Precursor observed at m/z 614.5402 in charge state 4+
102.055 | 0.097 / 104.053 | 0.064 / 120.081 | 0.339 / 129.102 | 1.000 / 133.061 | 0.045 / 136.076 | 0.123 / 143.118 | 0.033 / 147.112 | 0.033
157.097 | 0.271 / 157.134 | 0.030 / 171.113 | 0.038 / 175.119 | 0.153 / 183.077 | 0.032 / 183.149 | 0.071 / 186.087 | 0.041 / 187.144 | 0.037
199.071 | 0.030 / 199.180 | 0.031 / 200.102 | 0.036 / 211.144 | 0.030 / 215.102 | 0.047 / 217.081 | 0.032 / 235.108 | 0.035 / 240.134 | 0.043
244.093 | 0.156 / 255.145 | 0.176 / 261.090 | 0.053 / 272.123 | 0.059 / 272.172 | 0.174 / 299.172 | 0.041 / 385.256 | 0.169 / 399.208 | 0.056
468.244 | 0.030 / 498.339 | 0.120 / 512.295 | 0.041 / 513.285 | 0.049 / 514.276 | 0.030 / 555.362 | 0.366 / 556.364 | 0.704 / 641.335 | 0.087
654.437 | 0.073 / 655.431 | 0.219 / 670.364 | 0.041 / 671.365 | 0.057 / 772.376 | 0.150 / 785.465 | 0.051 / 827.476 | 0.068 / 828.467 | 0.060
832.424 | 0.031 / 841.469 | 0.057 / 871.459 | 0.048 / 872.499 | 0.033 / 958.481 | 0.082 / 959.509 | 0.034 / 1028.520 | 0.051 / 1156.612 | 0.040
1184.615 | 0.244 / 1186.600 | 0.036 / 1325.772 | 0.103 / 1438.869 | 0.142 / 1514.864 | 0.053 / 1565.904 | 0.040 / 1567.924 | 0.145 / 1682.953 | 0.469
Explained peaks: y1 175.12 | y3 399.21 | y4 512.30 | y5 641.34 | y6 772.38 | y7 871.46 | y8 958.48 | b2 200.10 | b7 832.42 | b2-NH3 183.08 | imm E 102.06 | imm M 104.05 | imm F 120.08
Candidates, best first:
1. AQKEFIDFNESGMSVMELSHR | strong, 90%
Mods: none
Elemental formula: C105H163N29O35S2
Monoisotopic mass: 2454.1308 Da
Bond coverage: 9 of 20
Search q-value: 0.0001
Taxon: Bacillus subtilis
Measured neutral mass: 2454.132 Da

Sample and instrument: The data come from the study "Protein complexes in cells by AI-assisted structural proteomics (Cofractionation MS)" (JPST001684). The sample comes from Bacillus subtilis subsp. subtilis str. 168. Recorded for this sample: strain: 168. Proteolysis was carried out with trypsin. Which instrument? Q Exactive.